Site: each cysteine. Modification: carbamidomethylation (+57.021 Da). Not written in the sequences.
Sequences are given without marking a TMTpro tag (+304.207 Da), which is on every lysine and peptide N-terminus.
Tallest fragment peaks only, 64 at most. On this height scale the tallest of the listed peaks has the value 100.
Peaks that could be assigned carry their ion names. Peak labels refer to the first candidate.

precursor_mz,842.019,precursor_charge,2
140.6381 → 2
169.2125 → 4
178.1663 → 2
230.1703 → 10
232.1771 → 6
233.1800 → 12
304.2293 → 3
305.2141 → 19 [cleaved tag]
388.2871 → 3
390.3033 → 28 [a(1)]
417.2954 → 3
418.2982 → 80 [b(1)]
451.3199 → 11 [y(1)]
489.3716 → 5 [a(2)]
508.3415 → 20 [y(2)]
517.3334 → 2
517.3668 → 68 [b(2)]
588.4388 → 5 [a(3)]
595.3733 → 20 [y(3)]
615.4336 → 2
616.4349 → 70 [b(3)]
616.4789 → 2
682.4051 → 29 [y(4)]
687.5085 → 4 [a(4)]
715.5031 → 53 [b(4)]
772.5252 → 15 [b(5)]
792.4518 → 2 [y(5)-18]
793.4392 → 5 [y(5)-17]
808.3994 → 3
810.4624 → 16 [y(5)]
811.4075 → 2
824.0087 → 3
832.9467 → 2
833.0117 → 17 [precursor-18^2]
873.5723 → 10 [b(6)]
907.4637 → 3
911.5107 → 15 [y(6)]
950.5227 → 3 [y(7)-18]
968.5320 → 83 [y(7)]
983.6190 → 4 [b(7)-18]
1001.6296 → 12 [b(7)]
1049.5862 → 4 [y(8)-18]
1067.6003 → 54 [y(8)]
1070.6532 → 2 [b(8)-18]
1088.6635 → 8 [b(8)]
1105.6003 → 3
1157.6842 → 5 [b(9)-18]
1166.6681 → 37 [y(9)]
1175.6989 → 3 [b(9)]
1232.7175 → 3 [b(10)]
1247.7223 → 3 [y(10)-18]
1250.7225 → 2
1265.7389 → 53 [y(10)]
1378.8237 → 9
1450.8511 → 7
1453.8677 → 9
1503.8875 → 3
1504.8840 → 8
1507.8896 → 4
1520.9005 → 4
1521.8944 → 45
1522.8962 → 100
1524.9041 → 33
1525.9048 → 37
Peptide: IVVVGTQSSGK
Reliability: secure, 99%
Calculated monoisotopic mass: 1682.0224 Da
Share of listed intensity explained: 70%
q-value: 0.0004
Protein: Dynamin-1-like protein (Dnm1l, Q8K1M6)

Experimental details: The sample analysed here came from Mus musculus. The sample: extract: streptavidin-enriched biotinylated proteins; fraction: fraction 10. The protease used was trypsin. Fragmentation: HCD.